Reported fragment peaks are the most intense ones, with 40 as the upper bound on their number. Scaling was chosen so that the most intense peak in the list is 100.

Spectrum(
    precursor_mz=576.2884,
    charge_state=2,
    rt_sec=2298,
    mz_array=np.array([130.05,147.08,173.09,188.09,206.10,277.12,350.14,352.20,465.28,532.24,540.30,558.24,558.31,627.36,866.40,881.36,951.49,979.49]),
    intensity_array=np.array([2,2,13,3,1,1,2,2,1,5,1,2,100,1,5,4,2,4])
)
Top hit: LTHIGDDNLPG
Confidence in the match: good, 90%
Mods: none
Bonds covered: 4 of 10
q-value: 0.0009
Protein match: Microtubule-associated protein 1B (MAP1B, P46821)
Location: 309-319
Order not fixed by the main ion series: L1-H3, G5-N8, P10-G11
Fragment ions: 173.09 [y2], 352.20 [b3], 465.28 [b4], 866.40 [b8], 951.49 [a9], 979.49 [b9]

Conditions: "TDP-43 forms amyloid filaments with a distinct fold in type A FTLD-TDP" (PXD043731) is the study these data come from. Species of origin: Homo sapiens. enzyme=chymotrypsin. Note that the data were acquired on Orbitrap Eclipse with HCD fragmentation.